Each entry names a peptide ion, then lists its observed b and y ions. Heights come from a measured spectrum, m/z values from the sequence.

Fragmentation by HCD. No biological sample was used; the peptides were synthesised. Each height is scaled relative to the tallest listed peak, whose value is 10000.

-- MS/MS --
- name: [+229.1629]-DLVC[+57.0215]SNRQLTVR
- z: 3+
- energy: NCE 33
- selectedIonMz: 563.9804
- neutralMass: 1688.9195
m/z|height|annotation
175.119|9302|y1
274.187|900|y2
345.197|2400|b1
375.235|2000|y3
386.743|500|y6^2+
443.764|500|y7^2+
458.281|3201|b2
487.281|500|y8^2+
488.319|1899|y4
537.782|2800|b7^2+
557.350|6899|b3
567.296|800|y9^2+
601.811|2500|b8^2+
616.378|2800|y5
616.830|900|y10^2+
658.353|3501|b9^2+
673.372|6699|y11^2+
708.877|10000|b10^2+
717.380|1899|b4
758.411|7598|b11^2+
804.412|600|b5

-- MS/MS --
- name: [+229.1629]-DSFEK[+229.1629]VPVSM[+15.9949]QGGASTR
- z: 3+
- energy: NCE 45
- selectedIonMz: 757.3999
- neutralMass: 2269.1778
m/z|height|annotation
175.119|5454|y1
276.167|1313|y2
345.197|5254|b1
363.199|909|y3
432.229|3435|b2
434.236|505|y4
491.257|808|y5
533.303|10000|b5^2+
548.279|2222|y6
579.298|2930|b3
582.837|6665|b6^2+
603.301|404|y12^2+
631.363|1010|b7^2+
676.337|1919|y7
680.897|2020|b8^2+
708.340|6567|b4
724.414|1212|b9^2+
890.471|505|b12^2+
1065.598|1212|b5
1164.667|606|b6

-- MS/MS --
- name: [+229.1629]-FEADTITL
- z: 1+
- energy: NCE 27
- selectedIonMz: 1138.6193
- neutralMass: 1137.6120
m/z|height|annotation
377.239|1300|b1
506.281|2800|b2
577.318|2100|b3
692.345|8799|b4
793.393|6699|b5
906.477|10000|b6
1007.525|4199|b7

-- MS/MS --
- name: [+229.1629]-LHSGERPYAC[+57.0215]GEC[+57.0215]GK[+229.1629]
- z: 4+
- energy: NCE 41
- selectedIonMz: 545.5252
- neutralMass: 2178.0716
m/z|height|annotation
217.152|300|y2^2+
240.660|1100|b2^2+
284.176|400|b3^2+
297.168|1000|y3^2+
312.687|200|b4^2+
336.193|200|b7^3+
343.254|2800|b1
376.276|3701|y1
377.208|200|b5^2+
390.200|200|y5^2+
390.547|500|b8^3+
414.226|500|b9^3+
433.297|10000|y2
455.259|1200|b6^2+
480.313|1200|b2
503.785|300|b7^2+
585.317|2600|b8^2+
593.328|5498|y3
620.835|2500|b9^2+
700.851|1300|b10^2+
722.370|400|y4
729.362|2300|b11^2+
753.409|400|b5
779.392|700|y5
793.883|1200|b12^2+
909.510|200|b6

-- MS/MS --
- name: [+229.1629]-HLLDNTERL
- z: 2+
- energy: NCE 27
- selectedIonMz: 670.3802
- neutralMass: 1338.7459
m/z|height|annotation
288.203|1899|y2
367.229|3899|b1
480.313|2000|b2
593.397|1200|b3
604.833|3501|b8^2+
632.336|10000|y5
708.424|8999|b4
747.363|900|y6
860.447|1801|y7
973.531|2600|y8
1052.557|1200|b7

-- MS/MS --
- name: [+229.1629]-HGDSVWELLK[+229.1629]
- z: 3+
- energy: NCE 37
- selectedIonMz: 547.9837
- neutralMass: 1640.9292
m/z|height|annotation
245.184|200|y2^2+
270.142|800|b3^2+
313.658|1400|b4^2+
363.193|300|b5^2+
367.229|1000|b1
376.276|10000|y1
424.251|200|b2
456.232|2000|b6^2+
489.360|9102|y2
520.754|3501|b7^2+
539.278|2700|b3
577.296|100|b8^2+
602.444|5498|y3
626.310|4600|b4
725.378|7500|b5
731.486|3301|y4
911.457|2000|b6
917.566|900|y5
1040.500|1700|b7
1153.584|100|b8
1266.668|100|b9

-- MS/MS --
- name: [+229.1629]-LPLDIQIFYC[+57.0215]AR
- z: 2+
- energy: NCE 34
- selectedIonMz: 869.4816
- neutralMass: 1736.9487
m/z|height|annotation
175.119|800|y1
246.156|200|y2
343.254|10000|b1
406.187|200|y3
440.307|100|b2
553.391|400|b3
569.250|400|y4
668.418|3000|b4
698.358|800|y11^2+
716.318|700|y5
781.502|400|b5
829.403|600|y6
909.561|800|b6
957.461|800|y7
1022.645|600|b7
1070.545|2500|y8
1169.713|300|b8
1185.572|500|y9
1298.656|200|y10
1332.776|200|b9
1395.709|5400|y11

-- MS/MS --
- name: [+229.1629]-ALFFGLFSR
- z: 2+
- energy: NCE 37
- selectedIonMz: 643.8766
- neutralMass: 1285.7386
m/z|height|annotation
175.119|5601|y1
262.151|1000|y2
301.207|6401|b1
409.219|700|y3
414.291|4600|b2
522.303|400|y4
561.360|4900|b3
579.325|1801|y5
708.428|2300|b4
726.393|2500|y6
765.450|10000|b5
873.462|4099|y7
878.534|6899|b6
986.546|4500|y8
1025.602|1700|b7